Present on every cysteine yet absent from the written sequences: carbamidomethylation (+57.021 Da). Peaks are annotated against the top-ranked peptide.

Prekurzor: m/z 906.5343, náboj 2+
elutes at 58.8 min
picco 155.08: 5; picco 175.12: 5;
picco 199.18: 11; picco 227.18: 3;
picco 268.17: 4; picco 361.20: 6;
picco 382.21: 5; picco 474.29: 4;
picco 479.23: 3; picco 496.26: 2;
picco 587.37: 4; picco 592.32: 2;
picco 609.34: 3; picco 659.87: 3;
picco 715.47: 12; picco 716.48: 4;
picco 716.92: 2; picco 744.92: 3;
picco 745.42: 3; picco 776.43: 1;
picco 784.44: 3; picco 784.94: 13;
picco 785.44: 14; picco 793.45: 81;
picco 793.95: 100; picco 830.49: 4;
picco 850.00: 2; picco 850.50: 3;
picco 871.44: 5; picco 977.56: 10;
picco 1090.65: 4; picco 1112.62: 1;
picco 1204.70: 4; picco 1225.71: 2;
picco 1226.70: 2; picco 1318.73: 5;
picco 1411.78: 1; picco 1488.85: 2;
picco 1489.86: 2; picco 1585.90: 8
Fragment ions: 175.12 [y1+ +R] | 361.20 [y2+ +W] | 474.29 [y3+ +I] | 587.37 [y4+ +L] | 715.47 [y5+ +K] | 830.49 [y6+ +D] | 977.56 [y7+ +F] | 1090.65 [y8+ +L] | 1204.70 [y9+ +N] | 1318.73 [y10+ +N] | 659.87 [y10++] | 1488.85 [y12+ +GL] | 744.92 [y12++] | 1585.90 [y13+ +P] | 793.45 [y13++] | 850.00 [y14++ +I] | 227.18 [b2+ +LI] | 1225.71 [b11+] | 784.44 [y13-H2O++] | 784.94 [y13-NH3++] | 199.18 [a2+] | 155.08 [int(PG)] | 268.17 [int(IPG)] | 382.21 [int(PGLN)] | 496.26 [int(PGLNN)] | 609.34 [int(PGLNNL)] | 745.42 [y12++ M+1] | 785.44 [y13-NH3++ M+1] | 793.95 [y13++ M+1] | 850.50 [y14++ M+1] | 1226.70 [b11+ M+1] | 1489.86 [y12+ M+1]
Sequences that fit:
1. LIPGLNNLFDKLIWR: secure, 99%
Modified residues: none
Monoisotopic mass: 1811.0458 Da
Mass error: +4.6 ppm
Explained intensity: 94%
Bonds covered: 13 of 14
Species: Homo sapiens
Order taken from the database: G4-L5

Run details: The analysed material came from Homo sapiens. The proteins underwent trypsin digestion. Precursors were fragmented using HCD.